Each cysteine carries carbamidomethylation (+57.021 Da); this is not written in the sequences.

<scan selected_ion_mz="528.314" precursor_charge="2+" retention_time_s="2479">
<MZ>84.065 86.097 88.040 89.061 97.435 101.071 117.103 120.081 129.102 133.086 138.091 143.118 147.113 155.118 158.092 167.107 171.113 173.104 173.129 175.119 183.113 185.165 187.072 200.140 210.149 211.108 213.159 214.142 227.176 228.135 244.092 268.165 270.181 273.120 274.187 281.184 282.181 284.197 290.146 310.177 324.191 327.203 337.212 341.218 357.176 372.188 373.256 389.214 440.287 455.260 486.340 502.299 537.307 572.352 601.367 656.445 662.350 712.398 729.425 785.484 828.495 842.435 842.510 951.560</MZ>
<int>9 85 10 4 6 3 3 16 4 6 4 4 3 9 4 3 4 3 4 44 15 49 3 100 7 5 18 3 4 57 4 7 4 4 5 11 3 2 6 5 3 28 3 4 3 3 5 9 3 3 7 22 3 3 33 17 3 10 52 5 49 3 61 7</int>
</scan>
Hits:
- NLVQVLVDR | 99%
PTMs: none; Formula: C46H82N14O14; Share of listed intensity explained: 62%; Bonds covered: 7 of 8; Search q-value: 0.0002; Precursor neutral mass: 1054.613 Da; Residues the ladder does not order: N1-L2
Peak assignments: 86.097 is imm. L/I; 88.040 is imm. D; 101.071 is imm. Q; 158.092 is y1-NH3; 175.119 is y1; 200.140 is a2; 211.108 is b2-NH3; 228.135 is b2; 273.120 is y2-NH3; 290.146 is y2; 310.177 is b3-NH3; 327.203 is b3; 341.218 is internal LVQ; 372.188 is y3-NH3; 389.214 is y3; 440.287 is internal LVQV; 455.260 is b4; 502.299 is y4; 537.307 is b5-NH3; 601.367 is y5; 712.398 is y6-NH3; 729.425 is y6; 828.495 is y7
Apparently also in the isolation window: VLGEGLLVVR [z=2] - 213.159 is b2; 270.181 is b3; 274.187 is y2; 373.256 is y3; 486.340 is y4; 656.445 is y6; 785.484 is y7; 842.510 is y8

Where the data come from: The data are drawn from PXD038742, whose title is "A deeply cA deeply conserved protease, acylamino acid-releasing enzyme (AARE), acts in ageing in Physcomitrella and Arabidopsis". Experimental condition: organism: Physcomitrella patens. Enzyme used for proteolysis: trypsin. Spectrometer: Q Exactive.